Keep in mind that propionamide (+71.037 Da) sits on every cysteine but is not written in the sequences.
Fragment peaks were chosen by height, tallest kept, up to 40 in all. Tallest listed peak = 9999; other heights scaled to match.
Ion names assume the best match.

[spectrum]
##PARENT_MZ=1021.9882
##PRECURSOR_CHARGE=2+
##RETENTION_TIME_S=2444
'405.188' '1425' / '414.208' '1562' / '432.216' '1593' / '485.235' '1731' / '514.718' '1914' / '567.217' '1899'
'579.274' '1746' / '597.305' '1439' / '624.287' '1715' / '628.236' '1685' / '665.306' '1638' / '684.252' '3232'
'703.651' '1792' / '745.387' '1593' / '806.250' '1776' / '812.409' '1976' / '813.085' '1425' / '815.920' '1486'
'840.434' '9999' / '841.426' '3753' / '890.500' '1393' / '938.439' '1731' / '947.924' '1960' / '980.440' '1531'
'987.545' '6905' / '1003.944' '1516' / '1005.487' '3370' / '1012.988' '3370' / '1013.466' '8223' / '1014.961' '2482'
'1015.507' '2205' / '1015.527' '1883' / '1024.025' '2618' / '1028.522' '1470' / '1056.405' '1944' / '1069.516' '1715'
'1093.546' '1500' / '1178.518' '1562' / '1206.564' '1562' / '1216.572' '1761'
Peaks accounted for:
y5 579.274
b7 684.252
y8 890.500
y9 987.545
precursor-H2O^2+ 1012.988
precursor-NH3^2+ 1013.466
b11 1056.405
Hits:
#1 HTGSGEDESGVPVLVTSESR, tentative, 60%
#2 anything else, tentative, 40%
Measured neutral mass: 2041.962 Da

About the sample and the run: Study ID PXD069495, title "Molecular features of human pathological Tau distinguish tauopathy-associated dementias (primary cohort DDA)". Sample organism: Homo sapiens. Experimental condition: material: cerebral cortex; clinical group: chronic traumatic encephalopathy; extract: sarkosyl-insoluble fraction. Proteins were proteolysed with trypsin. The experiment used timsTOF Pro as its mass spectrometer.